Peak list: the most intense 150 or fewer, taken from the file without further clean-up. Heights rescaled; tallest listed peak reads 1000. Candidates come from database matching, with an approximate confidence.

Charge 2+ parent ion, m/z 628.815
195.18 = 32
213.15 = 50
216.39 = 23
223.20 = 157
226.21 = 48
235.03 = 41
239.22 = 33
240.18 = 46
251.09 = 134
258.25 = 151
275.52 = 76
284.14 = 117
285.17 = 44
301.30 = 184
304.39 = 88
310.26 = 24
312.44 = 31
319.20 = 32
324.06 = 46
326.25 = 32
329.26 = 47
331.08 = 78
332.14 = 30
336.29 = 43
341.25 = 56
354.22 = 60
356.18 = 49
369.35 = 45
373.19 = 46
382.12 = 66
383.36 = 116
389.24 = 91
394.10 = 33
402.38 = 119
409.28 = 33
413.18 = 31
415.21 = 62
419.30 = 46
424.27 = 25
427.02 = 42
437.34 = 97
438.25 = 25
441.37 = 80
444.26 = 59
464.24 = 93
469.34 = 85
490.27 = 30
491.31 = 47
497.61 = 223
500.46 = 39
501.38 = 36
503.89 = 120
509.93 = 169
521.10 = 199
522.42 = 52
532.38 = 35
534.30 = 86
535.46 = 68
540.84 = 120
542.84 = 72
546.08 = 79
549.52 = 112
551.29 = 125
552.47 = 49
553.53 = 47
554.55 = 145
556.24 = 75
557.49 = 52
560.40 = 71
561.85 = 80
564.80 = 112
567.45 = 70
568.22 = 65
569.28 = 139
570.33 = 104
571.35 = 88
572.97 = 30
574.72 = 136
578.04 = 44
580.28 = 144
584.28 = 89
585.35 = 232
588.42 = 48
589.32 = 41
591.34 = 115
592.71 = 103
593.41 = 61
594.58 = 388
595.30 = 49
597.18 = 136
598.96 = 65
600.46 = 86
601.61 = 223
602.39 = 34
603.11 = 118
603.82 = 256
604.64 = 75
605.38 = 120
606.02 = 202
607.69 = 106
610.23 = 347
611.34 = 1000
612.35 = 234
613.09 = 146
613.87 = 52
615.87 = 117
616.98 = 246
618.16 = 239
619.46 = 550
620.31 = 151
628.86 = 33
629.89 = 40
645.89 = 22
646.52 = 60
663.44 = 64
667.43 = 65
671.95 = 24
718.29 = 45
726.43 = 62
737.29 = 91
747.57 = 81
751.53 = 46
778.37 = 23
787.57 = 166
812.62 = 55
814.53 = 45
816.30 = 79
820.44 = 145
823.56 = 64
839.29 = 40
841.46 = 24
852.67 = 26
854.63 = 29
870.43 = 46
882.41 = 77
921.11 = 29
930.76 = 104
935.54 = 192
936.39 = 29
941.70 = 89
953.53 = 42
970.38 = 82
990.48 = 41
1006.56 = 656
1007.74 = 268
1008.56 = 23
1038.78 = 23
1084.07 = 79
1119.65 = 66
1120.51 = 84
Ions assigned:
820.44  y7
935.54  y8
1006.56  y9
503.89  y9++
1119.65  y10
251.09  b2
437.34  b4
611.34  b6
726.43  b7
841.46  b8
419.30  b4-H2O
593.41  b6-H2O
223.20  a2
409.28  a4
619.46  precursor-H2O++
438.25  b4 13C
612.35  b6 13C
1007.74  y9 13C
Sequence: HIADSSDDLKR (confidence 95%)
Molecular formula: C51H85N17O20 | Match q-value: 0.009 | Measured neutral mass: 1255.615 Da

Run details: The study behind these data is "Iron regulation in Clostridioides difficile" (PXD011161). Taxonomy: Clostridioides difficile 050-P50-2011. Sample details: material: cells (cytoplasmic proteome); genotype: wild type; treatment: high iron; dose: 15 µM iron; time: exponential growth phase; medium: Clostridium difficile minimal medium (CDMM). enzyme=trypsin. Peptides were fragmented with CID and the spectra were recorded on LTQ Orbitrap Elite. Fragment masses are of low resolution, good to about 0.5 m/z.